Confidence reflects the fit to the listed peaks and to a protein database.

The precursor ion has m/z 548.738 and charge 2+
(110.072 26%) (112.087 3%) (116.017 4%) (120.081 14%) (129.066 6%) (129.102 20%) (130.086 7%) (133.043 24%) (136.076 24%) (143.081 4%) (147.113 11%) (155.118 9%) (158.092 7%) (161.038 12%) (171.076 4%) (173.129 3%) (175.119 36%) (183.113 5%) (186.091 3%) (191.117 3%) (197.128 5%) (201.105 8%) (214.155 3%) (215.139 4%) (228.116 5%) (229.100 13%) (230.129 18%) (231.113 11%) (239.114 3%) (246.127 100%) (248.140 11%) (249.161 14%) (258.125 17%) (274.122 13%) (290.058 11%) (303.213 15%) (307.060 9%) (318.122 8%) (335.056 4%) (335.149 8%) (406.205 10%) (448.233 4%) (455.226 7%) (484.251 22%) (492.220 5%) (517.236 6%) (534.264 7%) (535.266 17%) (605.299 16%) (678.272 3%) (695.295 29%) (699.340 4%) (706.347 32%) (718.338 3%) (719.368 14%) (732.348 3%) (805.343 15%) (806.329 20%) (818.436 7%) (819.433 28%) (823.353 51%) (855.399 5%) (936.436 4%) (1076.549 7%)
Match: C[+57.0215]IQC[+57.0215]SLC[+57.0215]R
Reliability: almost certain
Backbone bonds with an ion: 7 of 7; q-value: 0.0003; Observed mass: 1095.461 Da
Peak annotations:
y1: 175.119
y2: 335.149
y3: 448.233
y4: 535.266
y5: 695.295
y6: 823.353
y7: 936.436
b2: 274.122
y1-NH3: 158.092
y2-NH3: 318.122
y5-NH3: 678.272
y6-H2O: 805.343
y6-NH3: 806.329
a1: 133.043
a2: 246.127
imm. R-NH3: 112.087

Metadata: Species in the dataset: Spodoptera frugiperda and Trichoplusia ni. Conditions of this sample: strain: Sf21; material: cells; extract: tryptic peptides, high pH reversed-phase prefractionated; method: MaxQuant Andromeda peak list, HCD FTMS. The peptides result from digestion with trypsin. These are deconvoluted peaks, so an ion of higher charge, the precursor included, can appear at its 1+ m/z.